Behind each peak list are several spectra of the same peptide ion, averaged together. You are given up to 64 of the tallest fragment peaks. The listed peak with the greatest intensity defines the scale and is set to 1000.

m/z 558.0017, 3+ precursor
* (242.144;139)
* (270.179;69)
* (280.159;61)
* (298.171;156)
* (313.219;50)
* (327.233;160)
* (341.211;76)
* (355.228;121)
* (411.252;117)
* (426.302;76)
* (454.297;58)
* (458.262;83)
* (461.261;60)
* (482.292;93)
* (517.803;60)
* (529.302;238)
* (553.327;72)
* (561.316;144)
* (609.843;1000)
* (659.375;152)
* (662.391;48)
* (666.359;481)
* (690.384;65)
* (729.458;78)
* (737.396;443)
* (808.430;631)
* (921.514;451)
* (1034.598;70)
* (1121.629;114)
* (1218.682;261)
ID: LAGLVPSILAAHASVPR (prob. 99%)
Share of listed intensity explained: 96%; Bonds covered: 11 of 16; Residues whose order the peaks leave open: L1-G3, S14-R17
Labelled peaks: 609.843: y(12)²⁺; 808.430: y(8); 666.359: y(6); 921.514: y(9); 737.396: y(7); 1218.682: y(12); 529.302: y(5); 327.233: a(4); 298.171: int PSI; 659.375: y(13)²⁺; 561.316: y(11)²⁺; 242.144: b(3); 355.228: b(4); 411.252: int PSIL; 1121.629: y(11); 482.292: int PSILA; 458.262: y(4); 341.211: int AGLV; 426.302: a(5); 553.327: int PSILAA; 1034.598: y(10); 270.179: int GLV; 280.159: int PSI-H2O; 461.261: y(9)²⁺; 517.803: y(10)²⁺; 454.297: b(5)

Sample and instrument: Sample species: Zea mays. Fragmentation method: CID.